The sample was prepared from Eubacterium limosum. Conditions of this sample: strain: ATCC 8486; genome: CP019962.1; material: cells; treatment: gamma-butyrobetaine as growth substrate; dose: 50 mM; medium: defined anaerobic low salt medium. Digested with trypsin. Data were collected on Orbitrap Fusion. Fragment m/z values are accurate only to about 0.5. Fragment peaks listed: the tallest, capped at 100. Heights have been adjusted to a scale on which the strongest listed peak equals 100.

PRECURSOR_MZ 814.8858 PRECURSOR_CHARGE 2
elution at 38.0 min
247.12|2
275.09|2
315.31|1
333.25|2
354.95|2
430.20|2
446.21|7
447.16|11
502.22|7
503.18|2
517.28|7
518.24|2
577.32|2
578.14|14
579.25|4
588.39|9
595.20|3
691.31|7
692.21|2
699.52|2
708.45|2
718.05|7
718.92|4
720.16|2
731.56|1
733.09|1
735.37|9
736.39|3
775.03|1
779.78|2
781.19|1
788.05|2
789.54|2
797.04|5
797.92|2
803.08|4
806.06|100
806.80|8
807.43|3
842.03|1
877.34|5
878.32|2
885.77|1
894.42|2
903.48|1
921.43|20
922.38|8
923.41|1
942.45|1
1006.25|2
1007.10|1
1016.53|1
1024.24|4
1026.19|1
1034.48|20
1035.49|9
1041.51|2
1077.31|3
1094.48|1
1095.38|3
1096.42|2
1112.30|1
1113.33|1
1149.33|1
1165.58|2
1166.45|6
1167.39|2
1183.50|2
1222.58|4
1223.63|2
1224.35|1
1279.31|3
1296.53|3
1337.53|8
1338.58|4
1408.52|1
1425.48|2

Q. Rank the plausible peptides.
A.
#1 QYDGMLDAFAALEGK: 99%

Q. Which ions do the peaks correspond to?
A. 333.25 is y3, 447.16 is b4-NH3, 517.28 is y5, 518.24 is y5 13C, 578.14 is b5-NH3, 579.25 is b5-NH3 13C, 588.39 is y6, 595.20 is b5, 691.31 is b6-NH3, 692.21 is b6-NH3 13C, 735.37 is y7, 736.39 is y7 13C, 806.06 is parent-H2O++, 806.80 is parent-NH3++, 877.34 is b8-NH3, 878.32 is b8-NH3 13C, 921.43 is y9, 922.38 is y9 13C, 1034.48 is y10, 1035.49 is y10 13C, 1095.38 is b10-NH3, 1096.42 is b10-NH3 13C, 1165.58 is y11, 1166.45 is b11-NH3, 1167.39 is b11-NH3 13C, 1183.50 is b11, 1222.58 is y12, 1223.63 is y12 13C, 1296.53 is b12, 1337.53 is y13, 1338.58 is y13 13C, 1425.48 is b13

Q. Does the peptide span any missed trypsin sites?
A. None present.

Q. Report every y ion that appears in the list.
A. y3, y5, y6, y7, y9, y10, y11, y12 and y13.